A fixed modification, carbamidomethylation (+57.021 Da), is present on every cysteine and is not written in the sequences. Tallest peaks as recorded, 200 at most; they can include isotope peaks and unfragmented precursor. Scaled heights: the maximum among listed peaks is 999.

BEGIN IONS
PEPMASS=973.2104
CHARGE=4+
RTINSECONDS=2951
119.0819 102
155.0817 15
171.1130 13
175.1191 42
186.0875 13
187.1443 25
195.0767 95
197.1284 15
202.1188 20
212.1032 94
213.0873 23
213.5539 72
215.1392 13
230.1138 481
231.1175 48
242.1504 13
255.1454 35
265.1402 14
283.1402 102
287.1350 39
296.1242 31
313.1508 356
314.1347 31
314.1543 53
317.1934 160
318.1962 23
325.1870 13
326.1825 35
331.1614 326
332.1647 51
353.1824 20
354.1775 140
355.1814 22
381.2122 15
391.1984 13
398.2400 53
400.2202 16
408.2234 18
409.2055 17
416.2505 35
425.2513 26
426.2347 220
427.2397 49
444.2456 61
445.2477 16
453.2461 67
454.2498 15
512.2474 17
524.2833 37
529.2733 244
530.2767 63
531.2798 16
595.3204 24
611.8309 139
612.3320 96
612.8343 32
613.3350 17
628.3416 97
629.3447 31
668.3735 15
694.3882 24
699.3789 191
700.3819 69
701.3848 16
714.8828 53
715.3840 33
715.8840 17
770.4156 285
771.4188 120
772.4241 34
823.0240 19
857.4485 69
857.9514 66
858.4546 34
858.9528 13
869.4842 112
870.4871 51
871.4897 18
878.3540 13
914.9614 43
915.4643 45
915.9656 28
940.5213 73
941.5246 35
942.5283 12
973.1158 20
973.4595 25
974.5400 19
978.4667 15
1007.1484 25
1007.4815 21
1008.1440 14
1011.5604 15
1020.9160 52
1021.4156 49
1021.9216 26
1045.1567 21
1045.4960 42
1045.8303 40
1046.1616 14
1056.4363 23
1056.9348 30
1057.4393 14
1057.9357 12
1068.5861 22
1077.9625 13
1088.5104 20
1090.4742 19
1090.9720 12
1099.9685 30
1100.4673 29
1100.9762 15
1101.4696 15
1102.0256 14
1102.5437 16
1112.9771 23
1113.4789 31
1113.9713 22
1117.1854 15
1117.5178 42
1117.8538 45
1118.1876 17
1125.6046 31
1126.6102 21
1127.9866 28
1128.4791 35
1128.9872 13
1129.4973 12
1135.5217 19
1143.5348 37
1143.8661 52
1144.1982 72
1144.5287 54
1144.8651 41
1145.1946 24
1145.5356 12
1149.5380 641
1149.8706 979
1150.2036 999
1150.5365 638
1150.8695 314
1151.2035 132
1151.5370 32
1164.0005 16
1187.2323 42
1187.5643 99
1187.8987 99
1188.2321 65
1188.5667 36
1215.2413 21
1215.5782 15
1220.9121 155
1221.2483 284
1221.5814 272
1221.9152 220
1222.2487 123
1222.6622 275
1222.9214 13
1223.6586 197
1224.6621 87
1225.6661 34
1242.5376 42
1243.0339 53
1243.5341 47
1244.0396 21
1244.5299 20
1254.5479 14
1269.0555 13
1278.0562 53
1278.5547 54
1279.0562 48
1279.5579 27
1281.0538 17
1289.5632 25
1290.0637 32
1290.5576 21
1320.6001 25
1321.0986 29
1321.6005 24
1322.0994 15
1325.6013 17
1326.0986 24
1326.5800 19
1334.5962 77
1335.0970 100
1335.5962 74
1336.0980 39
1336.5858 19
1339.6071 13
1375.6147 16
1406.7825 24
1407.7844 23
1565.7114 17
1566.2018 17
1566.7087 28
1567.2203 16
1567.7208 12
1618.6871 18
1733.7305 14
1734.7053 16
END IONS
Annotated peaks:
m/z 175.1191: y1
m/z 317.1934: y3
m/z 529.2733: y5
m/z 265.1402: y5 2+
m/z 699.3789: y7
m/z 770.4156: y8
m/z 869.4842: y9
m/z 940.5213: y10
m/z 1011.5604: y11
m/z 1068.5861: y12
m/z 1125.6046: y13
m/z 1222.6622: y14
m/z 611.8309: y14 2+
m/z 668.3735: y15 2+
m/z 1406.7825: y16
m/z 857.4485: y19 2+
m/z 914.9614: y20 2+
m/z 1102.0256: y24 2+
m/z 1007.1484: y31 3+
m/z 1045.1567: y32 3+
m/z 1117.1854: y34 3+
m/z 1149.5380: y35 3+
m/z 1187.2323: y36 3+
m/z 1220.9121: y37 3+
m/z 230.1138: b2
m/z 331.1614: b3
m/z 444.2456: b4
m/z 1242.5376: b23 2+
m/z 1278.0562: b24 2+
m/z 1334.5962: b25 2+
m/z 512.2474: y5-NH3
m/z 212.1032: b2-H2O
m/z 213.0873: b2-NH3
m/z 313.1508: b3-H2O
m/z 314.1347: b3-NH3
m/z 426.2347: b4-H2O
m/z 1269.0555: b24-H2O 2+
m/z 1325.6013: b25-H2O 2+
m/z 202.1188: a2
m/z 416.2505: a4
m/z 155.0817: internal-PG
m/z 171.1130: internal-LG
m/z 186.0875: internal-GGA
m/z 187.1443: internal-TL-CO
m/z 197.1284: internal-VP
m/z 215.1392: internal-TL
m/z 242.1504: internal-AAV
m/z 283.1402: internal-PGGA
m/z 325.1870: internal-LPGG
m/z 354.1775: internal-PGGAA
m/z 453.2461: internal-PGGAAV
m/z 231.1175: b2 13C
m/z 314.1543: b3-H2O 13C
m/z 318.1962: y3 13C
m/z 332.1647: b3 13C
m/z 355.1814: internal-PGGAA 13C
m/z 427.2397: b4-H2O 13C
m/z 445.2477: b4 13C
m/z 454.2498: internal-PGGAAV 13C
m/z 530.2767: y5 13C
m/z 531.2798: y5 13C2
m/z 612.3320: y14 2+ 13C
m/z 612.8343: y14 2+ 13C2
m/z 613.3350: y14 2+ 13C3
m/z 700.3819: y7 13C
m/z 701.3848: y7 13C2
m/z 771.4188: y8 13C
m/z 772.4241: y8 13C2
m/z 857.9514: y19 2+ 13C
m/z 858.4546: y19 2+ 13C2
m/z 858.9528: y19 2+ 13C3
m/z 870.4871: y9 13C
m/z 871.4897: y9 13C2
m/z 915.4643: y20 2+ 13C
m/z 915.9656: y20 2+ 13C2
m/z 941.5246: y10 13C
m/z 942.5283: y10 13C2
m/z 1007.4815: y31 3+ 13C
m/z 1045.4960: y32 3+ 13C
m/z 1045.8303: y32 3+ 13C2
m/z 1046.1616: y32 3+ 13C3
m/z 1117.5178: y34 3+ 13C
m/z 1117.8538: y34 3+ 13C2
m/z 1118.1876: y34 3+ 13C3
m/z 1126.6102: y13 13C
m/z 1149.8706: y35 3+ 13C
m/z 1150.2036: y35 3+ 13C2
m/z 1150.5365: y35 3+ 13C3
m/z 1187.5643: y36 3+ 13C
m/z 1187.8987: y36 3+ 13C2
m/z 1188.2321: y36 3+ 13C3
m/z 1221.2483: y37 3+ 13C
m/z 1221.5814: y37 3+ 13C2
m/z 1221.9152: y37 3+ 13C3
m/z 1223.6586: y14 13C
m/z 1224.6621: y14 13C2
m/z 1225.6661: y14 13C3
m/z 1243.0339: b23 2+ 13C
m/z 1243.5341: b23 2+ 13C2
m/z 1244.0396: b23 2+ 13C3
m/z 1278.5547: b24 2+ 13C
m/z 1279.0562: b24 2+ 13C2
m/z 1279.5579: b24 2+ 13C3
m/z 1326.0986: b25-H2O 2+ 13C
m/z 1335.0970: b25 2+ 13C
m/z 1335.5962: b25 2+ 13C2
m/z 1336.0980: b25 2+ 13C3
m/z 1407.7844: y16 13C
Peptide: TQTLPSENSEESRVESTADDLGDALPGGAAVAAVPDAAR with a sodium ion in place of a proton (+21.982 Da) (unlocalised) (confidence 0.90)
Organism: Homo sapiens
Precursor neutral mass: 3888.812 Da

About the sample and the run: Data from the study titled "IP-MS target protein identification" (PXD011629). Protein digestion was performed with trypsin. Fragmentation | HCD.